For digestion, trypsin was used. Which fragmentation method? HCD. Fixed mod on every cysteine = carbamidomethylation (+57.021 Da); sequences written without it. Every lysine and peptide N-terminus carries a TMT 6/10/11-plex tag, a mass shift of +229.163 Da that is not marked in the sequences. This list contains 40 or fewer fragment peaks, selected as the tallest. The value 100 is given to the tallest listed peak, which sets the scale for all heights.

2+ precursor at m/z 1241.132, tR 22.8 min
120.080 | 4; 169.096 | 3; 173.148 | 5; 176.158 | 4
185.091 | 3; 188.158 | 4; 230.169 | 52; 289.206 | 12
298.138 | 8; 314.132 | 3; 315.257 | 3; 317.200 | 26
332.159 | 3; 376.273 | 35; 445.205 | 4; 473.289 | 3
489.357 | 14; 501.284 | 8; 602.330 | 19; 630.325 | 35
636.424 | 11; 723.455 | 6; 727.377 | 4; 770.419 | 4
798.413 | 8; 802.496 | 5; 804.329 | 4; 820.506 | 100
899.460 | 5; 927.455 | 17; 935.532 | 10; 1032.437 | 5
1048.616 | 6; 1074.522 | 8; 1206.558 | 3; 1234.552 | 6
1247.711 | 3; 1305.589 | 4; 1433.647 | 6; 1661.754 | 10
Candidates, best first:
1) SPSEPAEFCAQLDPSFIK (near certain, 99%)
Chemical formula: C106[13C]8H175N23[15N]2O34S
Intensity explained: 95%
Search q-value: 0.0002
Observed mass: 2480.249 Da
Stretches of unproven order: P2-S3
Labelled peaks: 120.080 -> F immonium | 169.096 -> PA internal | 185.091 -> PS internal | 230.169 -> whole tag | 289.206 -> a1 | 298.138 -> EPA internal | 314.132 -> PSE internal | 317.200 -> b1 | 332.159 -> PSF internal | 376.273 -> y1 | 445.205 -> PAEF internal | 473.289 -> a3 | 489.357 -> y2 | 501.284 -> b3 | 602.330 -> a4 | 630.325 -> b4 | 636.424 -> y3 | 723.455 -> y4 | 727.377 -> b5 | 770.419 -> a6 | 798.413 -> b6 | 802.496 -> y5-H2O | 820.506 -> y5 | 899.460 -> a7 | 927.455 -> b7 | 935.532 -> y6 | 1048.616 -> y7 | 1074.522 -> b8 | 1206.558 -> a9 | 1234.552 -> b9 | 1247.711 -> y9 | 1305.589 -> b10 | 1433.647 -> b11 | 1661.754 -> b13